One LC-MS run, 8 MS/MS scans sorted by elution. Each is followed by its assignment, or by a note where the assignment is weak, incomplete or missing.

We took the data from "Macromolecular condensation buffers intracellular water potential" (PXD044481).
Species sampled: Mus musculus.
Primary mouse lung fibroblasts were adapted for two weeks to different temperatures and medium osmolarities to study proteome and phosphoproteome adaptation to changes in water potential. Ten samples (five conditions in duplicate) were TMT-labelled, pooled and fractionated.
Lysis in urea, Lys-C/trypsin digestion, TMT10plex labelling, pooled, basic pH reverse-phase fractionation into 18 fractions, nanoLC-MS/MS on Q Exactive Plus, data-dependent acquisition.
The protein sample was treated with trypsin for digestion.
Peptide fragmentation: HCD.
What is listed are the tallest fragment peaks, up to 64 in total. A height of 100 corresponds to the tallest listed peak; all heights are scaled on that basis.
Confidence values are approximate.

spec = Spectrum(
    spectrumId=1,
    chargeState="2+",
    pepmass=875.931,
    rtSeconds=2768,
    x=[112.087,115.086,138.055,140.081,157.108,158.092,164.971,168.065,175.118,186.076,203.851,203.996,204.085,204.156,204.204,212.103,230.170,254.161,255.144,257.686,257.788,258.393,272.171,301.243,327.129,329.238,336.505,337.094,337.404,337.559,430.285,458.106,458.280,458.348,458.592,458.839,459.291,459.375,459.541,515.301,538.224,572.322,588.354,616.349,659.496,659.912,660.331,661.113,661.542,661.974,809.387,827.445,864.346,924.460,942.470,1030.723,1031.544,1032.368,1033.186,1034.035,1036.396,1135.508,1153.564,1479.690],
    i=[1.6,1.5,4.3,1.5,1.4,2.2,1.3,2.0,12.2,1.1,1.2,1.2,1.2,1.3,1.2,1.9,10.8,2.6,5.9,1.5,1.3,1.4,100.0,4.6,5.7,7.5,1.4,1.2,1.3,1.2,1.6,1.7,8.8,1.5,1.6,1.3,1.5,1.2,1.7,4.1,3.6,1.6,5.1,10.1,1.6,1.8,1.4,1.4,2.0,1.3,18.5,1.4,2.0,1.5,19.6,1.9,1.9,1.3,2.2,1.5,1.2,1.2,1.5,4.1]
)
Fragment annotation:
  175.118 y1
  272.171 y2
  809.387 y7
  1135.508 y10
  329.238 b1
  458.280 b2
  515.301 b3
  616.349 b4
  827.445 b6
  942.470 b7
  1153.564 b9
  1479.690 b12
  157.108 y1-H2O
  158.092 y1-NH3
  254.161 y2-H2O
  255.144 y2-NH3
  924.460 b7-H2O
  301.243 a1
  430.285 a2
  588.354 a4
  212.103 internal PN
  327.129 internal PND
  538.224 internal PNDPN
  112.087 immonium R-NH3
  230.170 whole tag
Best hit: (tmt)-VEGTPNDPNPNDPR
Est. probability: 99%

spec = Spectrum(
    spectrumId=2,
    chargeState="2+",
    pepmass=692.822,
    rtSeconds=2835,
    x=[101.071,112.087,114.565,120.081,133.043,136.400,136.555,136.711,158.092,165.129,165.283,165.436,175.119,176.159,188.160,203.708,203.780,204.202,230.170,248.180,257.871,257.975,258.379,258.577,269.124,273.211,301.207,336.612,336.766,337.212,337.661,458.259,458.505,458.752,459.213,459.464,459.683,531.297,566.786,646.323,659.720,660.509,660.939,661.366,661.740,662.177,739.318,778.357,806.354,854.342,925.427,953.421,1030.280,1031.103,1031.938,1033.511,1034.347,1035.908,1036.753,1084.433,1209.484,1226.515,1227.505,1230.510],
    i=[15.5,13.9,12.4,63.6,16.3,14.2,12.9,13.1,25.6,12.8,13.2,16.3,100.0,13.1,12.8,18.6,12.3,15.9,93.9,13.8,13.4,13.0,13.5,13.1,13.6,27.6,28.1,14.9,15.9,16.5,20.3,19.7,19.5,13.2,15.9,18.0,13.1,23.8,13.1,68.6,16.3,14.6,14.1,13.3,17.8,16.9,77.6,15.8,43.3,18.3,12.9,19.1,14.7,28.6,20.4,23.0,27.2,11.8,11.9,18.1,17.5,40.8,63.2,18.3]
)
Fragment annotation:
  175.119 y1
  739.318 y5
  854.342 y6
  1084.433 y8
  301.207 b1
  531.297 b3
  646.323 b4
  806.354 b5
  953.421 b6
  158.092 y1-NH3
  273.211 a1
  778.357 a5
  925.427 a6
  101.071 immonium Q
  112.087 immonium R-NH3
  120.081 immonium F
  133.043 immonium C(cam)
  230.170 whole tag
Best hit: (tmt)-ATEDC(cam)FQER
Est. probability: 99%

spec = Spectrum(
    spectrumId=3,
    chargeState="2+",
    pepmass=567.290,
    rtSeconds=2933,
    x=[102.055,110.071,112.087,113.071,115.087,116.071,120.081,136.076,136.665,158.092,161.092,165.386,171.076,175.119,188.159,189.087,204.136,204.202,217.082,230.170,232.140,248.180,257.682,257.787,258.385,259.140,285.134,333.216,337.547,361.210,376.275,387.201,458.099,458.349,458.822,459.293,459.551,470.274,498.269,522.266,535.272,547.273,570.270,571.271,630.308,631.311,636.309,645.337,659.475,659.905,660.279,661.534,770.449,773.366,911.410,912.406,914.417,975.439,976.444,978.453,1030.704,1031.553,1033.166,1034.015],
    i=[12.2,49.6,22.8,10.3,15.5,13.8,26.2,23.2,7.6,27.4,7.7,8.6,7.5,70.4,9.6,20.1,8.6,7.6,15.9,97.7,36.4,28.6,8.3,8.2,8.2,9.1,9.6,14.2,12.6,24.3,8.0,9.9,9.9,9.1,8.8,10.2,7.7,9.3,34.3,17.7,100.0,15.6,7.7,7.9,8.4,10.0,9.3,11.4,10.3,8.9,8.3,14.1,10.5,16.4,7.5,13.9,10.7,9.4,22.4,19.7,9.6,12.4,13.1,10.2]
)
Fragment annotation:
  175.119 y1
  232.140 y2
  636.309 y5
  773.366 y6
  361.210 b1
  498.269 b2
  645.337 b3
  387.201 b4(2+)
  158.092 y1-NH3
  333.216 a1
  470.274 a2
  102.055 immonium E
  110.071 immonium H
  112.087 immonium R-NH3
  120.081 immonium F
  230.170 whole tag
Best hit: (tmt)-MHFQEGR
Est. probability: 98%

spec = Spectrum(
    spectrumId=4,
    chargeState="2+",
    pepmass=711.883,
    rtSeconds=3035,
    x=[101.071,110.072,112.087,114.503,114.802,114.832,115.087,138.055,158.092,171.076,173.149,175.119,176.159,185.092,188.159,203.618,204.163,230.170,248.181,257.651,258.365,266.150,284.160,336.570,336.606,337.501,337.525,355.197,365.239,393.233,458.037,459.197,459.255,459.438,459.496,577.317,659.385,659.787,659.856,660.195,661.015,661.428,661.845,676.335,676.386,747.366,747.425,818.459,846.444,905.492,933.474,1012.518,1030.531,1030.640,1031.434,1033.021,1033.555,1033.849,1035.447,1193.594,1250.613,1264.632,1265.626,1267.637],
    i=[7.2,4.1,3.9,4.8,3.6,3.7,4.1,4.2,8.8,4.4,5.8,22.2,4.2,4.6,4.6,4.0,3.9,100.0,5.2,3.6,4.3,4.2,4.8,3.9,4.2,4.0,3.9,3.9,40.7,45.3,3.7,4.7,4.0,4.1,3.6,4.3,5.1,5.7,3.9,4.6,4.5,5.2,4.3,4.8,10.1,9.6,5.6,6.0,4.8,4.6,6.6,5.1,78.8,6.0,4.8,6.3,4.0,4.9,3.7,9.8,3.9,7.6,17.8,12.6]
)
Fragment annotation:
  175.119 y1
  676.335 y6
  747.366 y7
  846.444 y8
  933.474 y9
  1030.531 y10
  393.233 b1
  577.317 b3
  676.386 b4
  747.425 b5
  818.459 b6
  905.492 b7
  1033.555 b8
  158.092 y1-NH3
  1012.518 y10-H2O
  365.239 a1
  185.092 internal PS
  266.150 internal PSV-H2O
  284.160 internal PSV
  355.197 internal PSVA
  101.071 immonium Q
  112.087 immonium R-NH3
  230.170 whole tag
Best hit: (tmt)-YPSVAASQQSR
Est. probability: 99%

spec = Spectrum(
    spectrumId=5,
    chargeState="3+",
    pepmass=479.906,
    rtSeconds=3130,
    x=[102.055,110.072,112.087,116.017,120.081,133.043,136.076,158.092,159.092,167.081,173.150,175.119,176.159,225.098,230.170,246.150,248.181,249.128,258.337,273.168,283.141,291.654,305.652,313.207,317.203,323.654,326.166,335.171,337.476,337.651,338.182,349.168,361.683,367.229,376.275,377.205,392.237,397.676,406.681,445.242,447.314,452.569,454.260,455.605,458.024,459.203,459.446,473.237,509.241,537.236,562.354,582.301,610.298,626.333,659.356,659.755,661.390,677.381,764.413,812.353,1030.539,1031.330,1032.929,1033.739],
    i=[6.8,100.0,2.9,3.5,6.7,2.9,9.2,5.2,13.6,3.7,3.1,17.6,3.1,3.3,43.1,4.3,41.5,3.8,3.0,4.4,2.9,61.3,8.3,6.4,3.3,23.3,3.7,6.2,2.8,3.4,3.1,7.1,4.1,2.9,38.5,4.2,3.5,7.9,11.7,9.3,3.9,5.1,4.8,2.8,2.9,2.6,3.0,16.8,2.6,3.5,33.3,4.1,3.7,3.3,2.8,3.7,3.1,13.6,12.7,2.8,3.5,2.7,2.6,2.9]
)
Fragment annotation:
  376.275 y1
  562.354 y2
  677.381 y3
  764.413 y4
  377.205 b1
  537.236 b2
  337.651 b3(2+)
  273.168 y2-NH3(2+)
  473.237 b2-CH4SO
  610.298 b3-CH4SO
  812.353 b5-CH4SO
  509.241 a2
  110.072 immonium H
  133.043 immonium C(cam)
  159.092 immonium W
  230.170 whole tag
Best hit: (tmt)-M(ox)C(cam)HSDWK(tmt)
Est. probability: 99%

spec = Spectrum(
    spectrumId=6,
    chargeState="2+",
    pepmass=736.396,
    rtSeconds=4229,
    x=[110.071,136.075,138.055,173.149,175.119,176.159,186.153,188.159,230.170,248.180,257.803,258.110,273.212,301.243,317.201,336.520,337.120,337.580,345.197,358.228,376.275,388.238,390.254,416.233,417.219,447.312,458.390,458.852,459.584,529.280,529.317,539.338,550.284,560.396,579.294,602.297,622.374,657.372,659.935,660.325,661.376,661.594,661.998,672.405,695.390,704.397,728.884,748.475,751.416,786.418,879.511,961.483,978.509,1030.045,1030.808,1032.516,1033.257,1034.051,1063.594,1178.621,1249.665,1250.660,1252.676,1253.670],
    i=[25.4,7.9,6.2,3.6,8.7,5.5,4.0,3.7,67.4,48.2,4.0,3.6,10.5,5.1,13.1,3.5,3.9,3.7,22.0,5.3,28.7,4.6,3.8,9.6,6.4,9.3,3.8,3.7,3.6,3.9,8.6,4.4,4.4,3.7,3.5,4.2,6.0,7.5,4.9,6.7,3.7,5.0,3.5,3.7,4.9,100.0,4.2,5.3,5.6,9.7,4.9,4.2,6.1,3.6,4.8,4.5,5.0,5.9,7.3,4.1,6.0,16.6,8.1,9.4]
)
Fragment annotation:
  376.275 y1
  447.312 y2
  560.396 y3
  748.475 y5
  879.511 y6
  345.197 b1
  1063.594 y8-CH4SO
  529.280 b3-CH4SO
  660.325 b4-CH4SO
  961.483 b7-CH4SO
  1032.516 b8-CH4SO
  317.201 a1
  704.397 p-CH4SO(2+)
  230.170 whole tag
Best hit: (tmt)-DM(ox)TMSTIAK(tmt)
Est. probability: 80%
Next best: (tmt)-DMTM(ox)STIAK(tmt) (prob. 10%); (tmt)-DALQEM(ox)YK(tmt) (prob. 10%)

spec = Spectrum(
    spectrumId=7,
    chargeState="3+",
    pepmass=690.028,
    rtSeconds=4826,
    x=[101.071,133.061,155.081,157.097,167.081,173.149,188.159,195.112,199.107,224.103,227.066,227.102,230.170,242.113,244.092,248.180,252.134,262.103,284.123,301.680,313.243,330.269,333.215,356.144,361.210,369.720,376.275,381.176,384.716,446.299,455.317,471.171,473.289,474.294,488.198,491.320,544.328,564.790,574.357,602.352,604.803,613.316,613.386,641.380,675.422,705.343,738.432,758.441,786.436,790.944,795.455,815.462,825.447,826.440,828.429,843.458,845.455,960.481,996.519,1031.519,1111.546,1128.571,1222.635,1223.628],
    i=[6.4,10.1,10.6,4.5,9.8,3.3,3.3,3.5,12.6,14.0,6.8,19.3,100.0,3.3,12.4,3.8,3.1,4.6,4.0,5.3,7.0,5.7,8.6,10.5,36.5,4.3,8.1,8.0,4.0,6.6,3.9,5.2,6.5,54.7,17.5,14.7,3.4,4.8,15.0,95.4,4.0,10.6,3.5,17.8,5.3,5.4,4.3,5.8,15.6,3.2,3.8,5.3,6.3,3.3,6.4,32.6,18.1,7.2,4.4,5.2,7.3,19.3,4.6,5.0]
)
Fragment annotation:
  133.061 y1
  262.103 y2
  488.198 y4
  845.455 y5
  960.481 y6
  1031.519 y7
  1128.571 y8
  564.790 y8(2+)
  613.316 y9(2+)
  361.210 b1
  474.294 b2
  602.352 b3
  786.436 b5
  843.458 b6
  1223.628 b10
  790.944 b11(2+)
  244.092 y2-H2O
  471.171 y4-NH3
  828.429 y5-NH3
  1111.546 y8-NH3
  604.803 y9-NH3(2+)
  825.447 b6-H2O
  333.215 a1
  446.299 a2
  574.357 a3
  758.441 a5
  815.462 a6
  155.081 internal GP
  195.112 internal PP
  199.107 internal PE-CO
  224.103 internal PSG-H2O
  227.102 internal PE
  242.113 internal PSG
  252.134 internal GPP
  284.123 internal PAD
  356.144 internal PEE
  381.176 internal PPAD
  455.317 internal K(tmt)P
  473.289 internal DK(tmt)
  544.328 internal ADK(tmt)
  641.380 internal PADK(tmt)
  738.432 internal PPADK(tmt)
  101.071 immonium Q
  230.170 whole tag
Best hit: (tmt)-MLQPSGPPADK(tmt)PEEN
Est. probability: 99%

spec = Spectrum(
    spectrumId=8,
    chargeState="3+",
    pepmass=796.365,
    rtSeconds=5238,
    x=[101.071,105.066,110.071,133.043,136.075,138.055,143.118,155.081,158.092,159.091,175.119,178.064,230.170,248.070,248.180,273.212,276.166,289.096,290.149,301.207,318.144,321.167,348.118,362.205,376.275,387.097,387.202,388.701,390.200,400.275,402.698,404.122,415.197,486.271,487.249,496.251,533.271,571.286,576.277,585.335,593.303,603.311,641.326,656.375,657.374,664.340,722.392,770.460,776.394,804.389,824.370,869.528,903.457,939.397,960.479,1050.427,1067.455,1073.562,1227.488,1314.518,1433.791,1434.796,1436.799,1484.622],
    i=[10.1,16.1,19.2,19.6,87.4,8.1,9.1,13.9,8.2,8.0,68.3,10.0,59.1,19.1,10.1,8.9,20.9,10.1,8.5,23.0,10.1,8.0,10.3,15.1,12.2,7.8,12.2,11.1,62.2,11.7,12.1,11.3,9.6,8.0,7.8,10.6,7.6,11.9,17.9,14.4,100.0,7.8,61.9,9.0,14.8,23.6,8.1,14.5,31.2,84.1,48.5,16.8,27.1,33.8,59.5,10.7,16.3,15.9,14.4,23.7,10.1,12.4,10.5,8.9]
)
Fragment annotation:
  175.119 y1
  276.166 y2
  496.251 y4
  593.303 y5
  664.340 y6
  824.370 y7
  939.397 y8
  1067.455 y9
  1227.488 y10
  1314.518 y11
  1484.622 y13
  390.200 b1
  487.249 b2
  641.326 b4
  804.389 b5
  903.457 b6
  960.479 b7
  1073.562 b8
  158.092 y1-NH3
  576.277 y5-NH3
  1050.427 y9-NH3
  362.205 a1
  776.394 a5
  155.081 internal PG
  248.070 internal SC(cam)
  289.096 internal C(cam)Q
  318.144 internal PGY
  404.122 internal C(cam)QD
  415.197 internal PPGY
  571.286 internal PPGYVG
  101.071 immonium Q
  133.043 immonium C(cam)
  136.075 immonium Y
  230.170 whole tag
Best hit: (tmt)-C(cam)PPGYVGLSC(cam)QDC(cam)APGYTR
Est. probability: 99%